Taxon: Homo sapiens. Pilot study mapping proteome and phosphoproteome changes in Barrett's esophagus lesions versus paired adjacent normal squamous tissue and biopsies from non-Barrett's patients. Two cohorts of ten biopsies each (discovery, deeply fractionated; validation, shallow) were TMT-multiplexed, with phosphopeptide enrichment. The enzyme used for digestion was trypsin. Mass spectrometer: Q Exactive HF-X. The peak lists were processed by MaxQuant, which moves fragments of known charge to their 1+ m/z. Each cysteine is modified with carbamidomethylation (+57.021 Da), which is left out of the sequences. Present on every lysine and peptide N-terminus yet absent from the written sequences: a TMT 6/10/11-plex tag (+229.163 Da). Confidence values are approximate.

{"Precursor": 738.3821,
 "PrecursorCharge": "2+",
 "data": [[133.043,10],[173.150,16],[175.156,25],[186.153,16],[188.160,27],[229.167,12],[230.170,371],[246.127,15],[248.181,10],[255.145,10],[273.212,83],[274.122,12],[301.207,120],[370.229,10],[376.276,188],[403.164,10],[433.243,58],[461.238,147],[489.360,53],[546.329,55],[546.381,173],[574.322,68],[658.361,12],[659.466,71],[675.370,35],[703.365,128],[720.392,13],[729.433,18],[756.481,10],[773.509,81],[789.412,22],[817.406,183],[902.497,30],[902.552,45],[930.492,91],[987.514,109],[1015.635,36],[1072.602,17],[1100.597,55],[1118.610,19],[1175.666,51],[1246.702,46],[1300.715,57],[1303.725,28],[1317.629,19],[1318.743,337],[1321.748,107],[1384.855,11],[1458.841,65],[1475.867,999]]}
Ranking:
  EALDCLCIPR	uncertain, 40%
Measured neutral mass: 1474.750 Da
Fragment ions:
133.043	C(cam) immonium
230.170	whole tag
255.145	y2-NH3+
658.361	b4+